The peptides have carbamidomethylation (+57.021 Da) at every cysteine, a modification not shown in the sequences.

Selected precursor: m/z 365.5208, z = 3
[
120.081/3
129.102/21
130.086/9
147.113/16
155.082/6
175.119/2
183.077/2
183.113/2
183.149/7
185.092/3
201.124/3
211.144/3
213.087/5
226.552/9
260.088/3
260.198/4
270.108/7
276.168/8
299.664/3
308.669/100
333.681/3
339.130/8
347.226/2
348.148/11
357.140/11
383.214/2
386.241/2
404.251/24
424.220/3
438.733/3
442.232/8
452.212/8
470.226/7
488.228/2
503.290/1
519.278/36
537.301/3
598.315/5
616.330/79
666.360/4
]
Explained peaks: 120.081 -> imm(F), 175.119 -> y1, 183.077 -> b2-H2O, 276.168 -> y2, 333.681 -> y5++, 383.214 -> y6++, 438.733 -> y7-H2O++, 452.212 -> b8-NH3++, 666.360 -> y5
Top hit: EAEVDFKTR, probability 0.90
Error: +0.2 ppm
Intensity explained: 8%
Backbone bonds with an ion: 4 of 8
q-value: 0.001
Source protein: Hydrogenase, Fe-only (Ferpe_0291, H9UA89)
Protein positions: 455-463
Observed mass: 1093.541 Da
Order taken from the database: E1-E3, D5-K7

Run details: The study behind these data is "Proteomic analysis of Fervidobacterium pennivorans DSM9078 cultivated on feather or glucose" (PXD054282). Taxon: Fervidobacterium pennivorans DSM 9078. Conditions of this sample: strain: DSM 9078; genome: CP003260. The peptides result from digestion with trypsin. MS instrument: Orbitrap Exploris 480.